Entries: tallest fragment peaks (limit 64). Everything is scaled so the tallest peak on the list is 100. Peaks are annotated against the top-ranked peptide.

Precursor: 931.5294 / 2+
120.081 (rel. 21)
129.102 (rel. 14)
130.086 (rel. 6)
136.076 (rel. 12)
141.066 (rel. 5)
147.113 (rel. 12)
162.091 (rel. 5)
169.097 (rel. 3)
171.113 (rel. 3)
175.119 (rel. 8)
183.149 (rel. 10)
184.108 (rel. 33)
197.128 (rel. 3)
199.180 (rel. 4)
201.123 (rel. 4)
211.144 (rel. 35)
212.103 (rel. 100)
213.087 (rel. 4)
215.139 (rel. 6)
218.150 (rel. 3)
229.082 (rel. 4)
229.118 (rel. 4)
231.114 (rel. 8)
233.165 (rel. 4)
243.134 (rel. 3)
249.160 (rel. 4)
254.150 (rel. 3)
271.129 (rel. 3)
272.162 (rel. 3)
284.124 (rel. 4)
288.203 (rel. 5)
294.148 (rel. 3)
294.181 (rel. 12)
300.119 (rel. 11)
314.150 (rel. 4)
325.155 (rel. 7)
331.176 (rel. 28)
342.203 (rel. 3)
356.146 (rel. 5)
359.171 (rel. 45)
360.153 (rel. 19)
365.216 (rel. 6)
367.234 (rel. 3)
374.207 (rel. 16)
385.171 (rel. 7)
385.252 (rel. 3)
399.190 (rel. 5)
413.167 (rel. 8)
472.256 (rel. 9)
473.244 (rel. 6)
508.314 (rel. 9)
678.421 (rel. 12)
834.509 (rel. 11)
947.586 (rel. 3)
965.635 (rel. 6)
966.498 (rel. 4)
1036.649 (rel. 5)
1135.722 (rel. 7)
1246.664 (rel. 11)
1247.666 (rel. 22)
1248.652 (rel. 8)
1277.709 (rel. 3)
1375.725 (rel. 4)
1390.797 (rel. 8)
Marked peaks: 147.113 y1 +K; 294.181 y2 +F; 508.314 y4 +TL; 678.421 y6 +GI; 834.509 y8 +GV; 947.586 y9 +L; 1277.709 y12 +DSQ; 1390.797 y13 +L; 141.066 b1 +[Delta:H(2)C(2)]-N; 212.103 b2 +A; 359.171 b3 +F; 472.256 b4 +I; 129.102 y1-H2O; 130.086 y1-NH3; 184.108 a2; 331.176 a3; 171.113 LG internal; 197.128 IT-H2O internal; 201.123 LD-CO internal; 215.139 IT internal; 229.118 LD internal; 254.150 GIT-H2O internal; 272.162 GIT internal; 342.203 ILD internal; 120.081 Imm-F
Leading candidate: [Delta:H(2)C(2)]-NAFILDSQLGVGITLFK (90%)
Monoisotopic mass: 1861.0349 Da; Mass error: +5.0 ppm; Share of listed intensity explained: 56%; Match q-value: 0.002; Protein match: Outer membrane protein beta-barrel domain-containing protein (TDE_2673, Q73JA2); Order taken from the database: D6-Q8, G10-V11, G12-I13, T14-L15

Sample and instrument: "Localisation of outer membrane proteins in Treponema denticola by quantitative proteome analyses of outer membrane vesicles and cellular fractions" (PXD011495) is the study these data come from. The sample analysed here came from Treponema denticola ATCC 35405. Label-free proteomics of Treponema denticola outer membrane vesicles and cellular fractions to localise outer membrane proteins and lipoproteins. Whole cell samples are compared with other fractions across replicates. Conditions of this sample: strain: ATCC 35405. Peptides were produced with trypsin as the protease. The instrument was Q Exactive.